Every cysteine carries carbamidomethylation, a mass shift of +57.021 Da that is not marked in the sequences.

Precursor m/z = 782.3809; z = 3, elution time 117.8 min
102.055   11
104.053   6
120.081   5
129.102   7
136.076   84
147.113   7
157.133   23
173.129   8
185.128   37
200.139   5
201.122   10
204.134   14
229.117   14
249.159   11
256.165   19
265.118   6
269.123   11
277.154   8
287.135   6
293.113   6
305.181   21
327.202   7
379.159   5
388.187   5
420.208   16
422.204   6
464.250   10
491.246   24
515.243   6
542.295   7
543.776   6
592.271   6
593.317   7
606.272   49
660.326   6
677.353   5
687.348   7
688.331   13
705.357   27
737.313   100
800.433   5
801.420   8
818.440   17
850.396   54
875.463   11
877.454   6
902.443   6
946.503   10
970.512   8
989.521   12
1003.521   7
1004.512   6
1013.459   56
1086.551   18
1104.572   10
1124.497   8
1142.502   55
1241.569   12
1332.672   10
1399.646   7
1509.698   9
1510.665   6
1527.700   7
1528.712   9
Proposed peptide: IAAATNYIGAGTVEYLMDADTGK
Conf.: 99%
Monoisotopic mass: 2344.1257 Da
Precursor mass error: -2.0 ppm
Intensity explained: 89%
Backbone bonds with an ion: 20 of 22
Neutral mass: 2344.121 Da
Residues the ladder does not order: I1-A2, T5-N6
Peak labels:
102.055   11 imm E
104.053   6 imm M
120.081   5 ?
129.102   7 y1-H2O+
136.076   84 imm Y
147.113   7 y1+
157.133   23 a2+
173.129   8 TV-CO internal
185.128   37 b2+
200.139   5 ?
201.122   10 TV internal
204.134   14 y2+
229.117   14 VE internal
249.159   11 YI-CO internal
256.165   19 b3+
265.118   6 EY-CO internal
269.123   11 ATN-H2O internal
277.154   8 YI internal
287.135   6 ATN internal
293.113   6 EY internal
305.181   21 y3+
327.202   7 b4+
379.159   5 TNY internal
388.187   5 ?
420.208   16 y4+
422.204   6 ?
464.250   10 ?
491.246   24 y5+
515.243   6 ?
542.295   7 b6+
543.776   6 ?
592.271   6 ?
593.317   7 ?
606.272   49 y6+
660.326   6 ?
677.353   5 ?
687.348   7 b7-H2O+
688.331   13 b7-NH3+
705.357   27 b7+
737.313   100 y7+
800.433   5 b8-H2O+
801.420   8 b8-NH3+
818.440   17 b8+
850.396   54 y8+
875.463   11 b9+
877.454   6 ?
902.443   6 ?
946.503   10 b10+
970.512   8 ?
989.521   12 ?
1003.521   7 b11+
1004.512   6 ?
1013.459   56 y9+
1086.551   18 b12-H2O+
1104.572   10 b12+
1124.497   8 y10-H2O+
1142.502   55 y10+
1241.569   12 y11+
1332.672   10 b14+
1399.646   7 y13+
1509.698   9 y15-H2O+
1510.665   6 y15-NH3+
1527.700   7 y15+
1528.712   9 y15+ isotope

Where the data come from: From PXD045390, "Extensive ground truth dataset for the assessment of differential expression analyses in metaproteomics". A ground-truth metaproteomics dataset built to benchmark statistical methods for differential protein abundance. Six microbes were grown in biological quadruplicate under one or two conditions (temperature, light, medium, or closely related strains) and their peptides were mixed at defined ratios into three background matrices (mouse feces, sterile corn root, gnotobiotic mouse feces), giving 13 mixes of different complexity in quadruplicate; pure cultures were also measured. The digestion used trypsin. Mass spectrometer: Orbitrap Exploris 480. Fragmentation method: HCD.